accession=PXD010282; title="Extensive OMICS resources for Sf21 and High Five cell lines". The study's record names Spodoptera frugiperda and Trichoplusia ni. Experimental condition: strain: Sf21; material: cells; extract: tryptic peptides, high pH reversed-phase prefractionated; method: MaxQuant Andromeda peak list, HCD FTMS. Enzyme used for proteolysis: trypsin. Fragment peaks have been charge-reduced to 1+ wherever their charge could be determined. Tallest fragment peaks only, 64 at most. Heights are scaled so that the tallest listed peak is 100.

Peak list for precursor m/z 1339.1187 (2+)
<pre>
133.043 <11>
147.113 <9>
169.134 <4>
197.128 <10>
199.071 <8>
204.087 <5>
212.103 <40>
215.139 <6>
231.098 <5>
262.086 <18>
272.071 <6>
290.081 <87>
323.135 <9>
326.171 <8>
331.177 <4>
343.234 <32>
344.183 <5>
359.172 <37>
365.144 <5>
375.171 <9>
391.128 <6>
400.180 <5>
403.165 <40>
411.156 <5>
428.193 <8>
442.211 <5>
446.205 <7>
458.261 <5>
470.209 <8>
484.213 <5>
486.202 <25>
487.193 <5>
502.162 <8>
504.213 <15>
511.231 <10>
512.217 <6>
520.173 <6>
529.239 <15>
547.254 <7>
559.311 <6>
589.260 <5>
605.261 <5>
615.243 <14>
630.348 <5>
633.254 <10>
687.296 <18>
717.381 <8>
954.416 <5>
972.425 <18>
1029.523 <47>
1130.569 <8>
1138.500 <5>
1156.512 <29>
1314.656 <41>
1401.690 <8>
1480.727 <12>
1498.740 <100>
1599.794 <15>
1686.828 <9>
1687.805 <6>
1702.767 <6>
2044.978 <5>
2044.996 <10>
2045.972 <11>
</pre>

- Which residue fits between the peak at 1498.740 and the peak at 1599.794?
  For a gap of 101.054, the match is threonine (T), with residue mass 101.048.

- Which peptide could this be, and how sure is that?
  C(+57.02)EITEPNFSTPSPSTPTNSATDPVK, confident, 99%

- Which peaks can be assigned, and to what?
  1498.740	y15
290.081	b2
1029.523	y10
1314.656	y13
212.103	PN internal
403.165	b3
359.172	PNF internal
343.234	y3
486.202	b4-H2O
262.086	a2
1599.794	y16
504.213	b4
615.243	b5-H2O
1480.727	y15-H2O
133.043	a1
2045.972	y20+i
197.128	PV internal
633.254	b5
375.171	a3
1686.828	y17
147.113	y1
1130.569	y11
717.381	y7
1401.690	y14
326.171	EIT-H2O internal
446.205	PNFS internal
547.254	PNFST internal
215.139	IT internal
559.311	y5
272.071	b2-H2O
2044.978	y20
458.261	y4
630.348	y6
344.183	EIT internal
400.180	PTNS internal
605.261	a5
231.098	TE internal
169.134	PV-CO internal

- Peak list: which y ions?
  y1, y3, y4, y5, y6, y7, y10, y11, y13, y14, y15, y16, y17 and y20.

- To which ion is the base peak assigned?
  m/z 1498.740 is y15: the last 15 residues (PSPSTPTNSATDPVK), charge 1+.

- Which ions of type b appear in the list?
  b2, b3, b4 and b5.

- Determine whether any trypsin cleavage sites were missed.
  It has none.